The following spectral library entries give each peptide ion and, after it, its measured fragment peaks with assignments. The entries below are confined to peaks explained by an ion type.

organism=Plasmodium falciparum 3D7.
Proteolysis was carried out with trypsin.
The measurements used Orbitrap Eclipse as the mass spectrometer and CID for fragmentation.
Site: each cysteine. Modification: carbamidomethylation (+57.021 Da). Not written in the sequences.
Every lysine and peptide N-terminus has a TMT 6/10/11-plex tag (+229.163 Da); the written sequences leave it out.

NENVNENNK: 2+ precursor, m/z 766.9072
```
m/z=230.1701, I=5 = cleaved tag
m/z=316.2188, I=1 = a1
m/z=344.2134, I=5 = b1
m/z=376.2762, I=6 = y1
m/z=445.2614, I=5 = a2
m/z=473.2565, I=12 = b2
m/z=473.2924, I=1 = y2-NH3
m/z=490.3195, I=5 = y2
m/z=587.2995, I=11 = b3
m/z=604.3627, I=15 = y3
m/z=658.3734, I=5 = a4
m/z=686.3683, I=11 = b4
m/z=733.4059, I=6 = y4
m/z=757.9030, I=15 = p-H2O^2
m/z=758.3952, I=100 = p-NH3^2
m/z=800.4117, I=6 = b5
m/z=830.4232, I=2 = y5-NH3
m/z=847.4488, I=18 = y5
m/z=901.4596, I=2 = a6
m/z=929.4556, I=14 = b6
m/z=946.5152, I=8 = y6
m/z=1060.5599, I=20 = y7
m/z=1140.5109, I=1 = b8-NH3
m/z=1157.5380, I=6 = b8
m/z=1171.5918, I=2 = y8-H2O
m/z=1172.5808, I=1 = y8-NH3
m/z=1189.6035, I=8 = y8
```
Reliability: 0.99

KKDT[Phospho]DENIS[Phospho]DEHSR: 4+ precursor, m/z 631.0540
```
m/z=353.9090, I=69 = b3^3
m/z=399.2095, I=16 = y3
m/z=414.2467, I=10 = b4^3
m/z=452.5892, I=100 = b5^3
m/z=495.6035, I=36 = b6^3
m/z=510.2415, I=15 = y4-H2O
m/z=528.2521, I=48 = y4
m/z=530.3599, I=15 = b3^2
m/z=533.6176, I=34 = b7^3
m/z=571.3120, I=37 = b8^3
m/z=571.8782, I=11 = b4-H3PO4^2
m/z=643.2786, I=13 = y5
m/z=665.3207, I=9 = b10^3
m/z=678.3804, I=20 = b5^2
m/z=712.2997, I=30 = y6-H3PO4
m/z=810.2765, I=9 = y6
m/z=825.3842, I=13 = y7-H3PO4
m/z=939.4253, I=13 = y8-H3PO4
m/z=1068.4666, I=33 = y9-H3PO4
m/z=1183.4939, I=10 = y10-H3PO4
m/z=1364.5092, I=8 = y11-H3PO4
```
Reliability: 0.99

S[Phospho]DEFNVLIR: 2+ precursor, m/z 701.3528
```
m/z=230.1699, I=22 = cleaved tag
m/z=271.1766, I=5 = y2-NH3
m/z=288.2033, I=4 = y2
m/z=299.1916, I=7 = y5-NH3^2
m/z=384.2604, I=5 = y3-NH3
m/z=397.1690, I=10 = b1
m/z=401.2871, I=10 = y3
m/z=414.2189, I=37 = b2-H3PO4
m/z=500.3553, I=10 = y4
m/z=512.1960, I=38 = b2
m/z=543.2617, I=13 = b3-H3PO4
m/z=614.3986, I=12 = y5
m/z=641.2400, I=10 = b3
m/z=692.3485, I=63 = p-H2O^2
m/z=692.8416, I=33 = p-NH3^2
m/z=761.4676, I=33 = y6
m/z=788.3047, I=5 = b4
m/z=804.3730, I=16 = b5-H3PO4
m/z=872.4993, I=27 = y7-H2O
m/z=890.5098, I=100 = y7
m/z=902.3501, I=12 = b5
m/z=903.4410, I=25 = b6-H3PO4
m/z=987.5259, I=8 = y8-H2O
m/z=1001.4189, I=22 = b6
m/z=1005.5364, I=30 = y8
m/z=1016.5257, I=27 = b7-H3PO4
m/z=1114.5031, I=14 = b7
m/z=1227.5856, I=21 = b8
```
Reliability: 0.99